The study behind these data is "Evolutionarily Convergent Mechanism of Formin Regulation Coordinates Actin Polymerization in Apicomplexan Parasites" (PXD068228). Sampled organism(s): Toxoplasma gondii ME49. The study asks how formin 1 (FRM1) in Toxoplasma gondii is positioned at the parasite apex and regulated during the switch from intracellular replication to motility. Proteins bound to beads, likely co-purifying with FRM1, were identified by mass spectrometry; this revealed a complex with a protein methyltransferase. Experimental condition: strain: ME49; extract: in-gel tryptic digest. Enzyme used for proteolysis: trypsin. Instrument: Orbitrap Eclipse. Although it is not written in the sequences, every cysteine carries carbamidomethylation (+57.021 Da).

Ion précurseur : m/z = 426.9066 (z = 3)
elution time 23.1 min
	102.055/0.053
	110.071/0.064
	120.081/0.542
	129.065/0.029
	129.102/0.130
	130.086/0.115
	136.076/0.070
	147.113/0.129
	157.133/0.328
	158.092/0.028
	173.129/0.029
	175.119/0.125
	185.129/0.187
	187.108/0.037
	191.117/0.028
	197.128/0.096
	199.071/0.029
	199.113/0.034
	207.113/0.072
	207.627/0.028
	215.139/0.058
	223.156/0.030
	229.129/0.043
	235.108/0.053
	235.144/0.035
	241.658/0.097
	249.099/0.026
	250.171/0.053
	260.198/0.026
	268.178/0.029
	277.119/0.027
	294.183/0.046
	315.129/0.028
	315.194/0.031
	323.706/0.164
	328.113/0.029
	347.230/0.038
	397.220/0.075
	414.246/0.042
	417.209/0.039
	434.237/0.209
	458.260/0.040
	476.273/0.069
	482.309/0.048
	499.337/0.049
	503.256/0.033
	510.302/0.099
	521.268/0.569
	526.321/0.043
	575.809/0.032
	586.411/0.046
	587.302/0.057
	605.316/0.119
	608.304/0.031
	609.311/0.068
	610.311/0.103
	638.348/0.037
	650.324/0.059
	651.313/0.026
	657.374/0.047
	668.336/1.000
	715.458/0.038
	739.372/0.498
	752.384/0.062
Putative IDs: {"KREIFEESLK": 0.99}
Mass error: +0.0 ppm
Matched intensity: 27%
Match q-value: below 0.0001
Source protein: cAMP-dependent protein kinase regulatory subunit (TGME49_242070, A0A125YLM6)
Location: 244-253
Species: Toxoplasma gondii
Observed mass: 1277.698 Da
Order taken from the database: R2-E3
Matched peaks:
	102.055/0.053 E immonium
	110.071/0.064 unknown
	120.081/0.542 F immonium
	129.065/0.029 unknown
	129.102/0.130 y1-H2O+
	130.086/0.115 y1-NH3+
	136.076/0.070 unknown
	147.113/0.129 y1+
	157.133/0.328 unknown
	158.092/0.028 unknown
	173.129/0.029 unknown
	175.119/0.125 unknown
	185.129/0.187 unknown
	187.108/0.037 unknown
	191.117/0.028 unknown
	197.128/0.096 unknown
	199.071/0.029 unknown
	199.113/0.034 b3-NH3++
	207.113/0.072 unknown
	207.627/0.028 b3++
	215.139/0.058 unknown
	223.156/0.030 unknown
	229.129/0.043 unknown
	235.108/0.053 unknown
	235.144/0.035 unknown
	241.658/0.097 unknown
	249.099/0.026 unknown
	250.171/0.053 unknown
	260.198/0.026 y2+
	268.178/0.029 b2-NH3+
	277.119/0.027 unknown
	294.183/0.046 unknown
	315.129/0.028 unknown
	315.194/0.031 unknown
	323.706/0.164 unknown
	328.113/0.029 unknown
	347.230/0.038 y3+
	397.220/0.075 b3-NH3+
	414.246/0.042 b3+
	417.209/0.039 unknown
	434.237/0.209 unknown
	458.260/0.040 y4-H2O+
	476.273/0.069 y4+
	482.309/0.048 unknown
	499.337/0.049 unknown
	503.256/0.033 unknown
	510.302/0.099 b4-NH3+
	521.268/0.569 unknown
	526.321/0.043 unknown
	575.809/0.032 y9++
	586.411/0.046 unknown
	587.302/0.057 y5-H2O+
	605.316/0.119 y5+
	608.304/0.031 unknown
	609.311/0.068 unknown
	610.311/0.103 unknown
	638.348/0.037 unknown
	650.324/0.059 unknown
	651.313/0.026 unknown
	657.374/0.047 b5-NH3+
	668.336/1.000 unknown
	715.458/0.038 unknown
	739.372/0.498 unknown
	752.384/0.062 y6+